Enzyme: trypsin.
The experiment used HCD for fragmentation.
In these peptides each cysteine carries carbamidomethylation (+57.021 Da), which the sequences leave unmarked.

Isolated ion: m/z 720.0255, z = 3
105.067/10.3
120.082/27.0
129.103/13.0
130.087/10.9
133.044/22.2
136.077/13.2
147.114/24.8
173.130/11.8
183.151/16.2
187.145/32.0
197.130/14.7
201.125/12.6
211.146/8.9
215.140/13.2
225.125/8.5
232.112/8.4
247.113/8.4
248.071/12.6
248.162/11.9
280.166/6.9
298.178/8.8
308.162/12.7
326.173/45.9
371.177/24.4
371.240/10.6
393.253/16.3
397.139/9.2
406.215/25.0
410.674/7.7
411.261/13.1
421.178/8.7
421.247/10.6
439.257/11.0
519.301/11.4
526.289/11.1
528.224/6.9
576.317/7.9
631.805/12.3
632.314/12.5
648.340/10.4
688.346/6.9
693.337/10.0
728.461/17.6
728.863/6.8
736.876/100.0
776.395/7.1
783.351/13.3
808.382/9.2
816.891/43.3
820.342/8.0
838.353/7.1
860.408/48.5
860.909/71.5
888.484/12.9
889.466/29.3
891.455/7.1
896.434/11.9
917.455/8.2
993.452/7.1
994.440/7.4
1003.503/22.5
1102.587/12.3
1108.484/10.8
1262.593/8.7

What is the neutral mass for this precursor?
Taking the proton mass 1.00728 off the m/z and then multiplying by 3 gives 2157.055 Da.

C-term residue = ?
Lysine (K)

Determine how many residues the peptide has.
Number of residues: 18.

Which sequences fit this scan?
[Gln->pyro-Glu]-QLTLSCPLCVNPVCRETK [near certain, 99%]

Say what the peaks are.
129.10 y1-H2O+ | 130.09 y1-NH3+ | 133.04 imm(C(cam)) | 147.11 y1+ | 173.13 int. LS-CO | 183.15 int. PL-CO | 187.15 int. LT-CO | 197.13 a2+ | 201.13 int. LS | 211.15 int. PL | 215.14 int. LT | 225.13 b2+ | 248.07 int. SC | 248.16 y2+ | 298.18 a3+ | 308.16 b3-H2O+ | 326.17 b3+ | 371.18 int. CPL | 411.26 a4+ | 421.25 b4-H2O+ | 439.26 b4+ | 526.29 b5+ | 631.81 y10++ | 688.35 y11++ | 693.34 y5+ | 736.88 y12++ | 808.38 y13-NH3++ | 816.89 y13++ | 860.41 y14++ | 860.91 y14++ isotope | 889.47 y7+ | 1003.50 y8+ | 1262.59 y10+

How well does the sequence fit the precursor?
From the calculated m/z, 720.0200, an error of +7.7 ppm follows.

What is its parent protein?
Ferrochelatase, mitochondrial (FECH, P22830), residues 398 to 415.

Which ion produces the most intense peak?
The signal at m/z 736.876 is annotated y12++: the last 12 residues (PLCVNPVCRETK), charge 2+.

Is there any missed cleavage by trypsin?
Missed cleavage count: 1; located after R15.